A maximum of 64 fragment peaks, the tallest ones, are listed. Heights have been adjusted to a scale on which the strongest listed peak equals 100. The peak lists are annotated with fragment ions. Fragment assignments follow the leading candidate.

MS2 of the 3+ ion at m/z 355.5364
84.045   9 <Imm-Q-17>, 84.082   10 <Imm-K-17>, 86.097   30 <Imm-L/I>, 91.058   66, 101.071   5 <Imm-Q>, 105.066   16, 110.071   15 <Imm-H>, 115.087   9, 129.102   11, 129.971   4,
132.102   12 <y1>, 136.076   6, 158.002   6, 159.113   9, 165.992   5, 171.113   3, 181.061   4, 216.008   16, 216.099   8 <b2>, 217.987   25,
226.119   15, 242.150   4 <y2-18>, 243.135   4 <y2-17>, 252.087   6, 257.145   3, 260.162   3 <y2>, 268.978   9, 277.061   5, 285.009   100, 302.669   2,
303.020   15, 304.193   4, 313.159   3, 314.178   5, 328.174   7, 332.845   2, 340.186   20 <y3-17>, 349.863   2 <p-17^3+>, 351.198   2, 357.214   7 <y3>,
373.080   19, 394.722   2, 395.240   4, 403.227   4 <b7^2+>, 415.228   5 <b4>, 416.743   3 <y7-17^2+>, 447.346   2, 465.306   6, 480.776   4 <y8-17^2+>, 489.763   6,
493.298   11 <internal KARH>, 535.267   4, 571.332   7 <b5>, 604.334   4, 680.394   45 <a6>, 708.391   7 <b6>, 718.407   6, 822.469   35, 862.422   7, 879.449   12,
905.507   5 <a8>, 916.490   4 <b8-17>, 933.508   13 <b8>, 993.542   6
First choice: SQKARHPQL (confidence 0.99)
Mods: none
Formula: C45H77N17O13
Theoretical neutral mass: 1063.5887 Da
Precursor error: -1.2 ppm
Matched intensity: 33%
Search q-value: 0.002
Neutral mass: 1063.587 Da

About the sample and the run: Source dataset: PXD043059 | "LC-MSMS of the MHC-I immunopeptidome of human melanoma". The analysed material came from Homo sapiens. The spectra come from peptides that were not subjected to protease digestion. Acquired on orbitrap.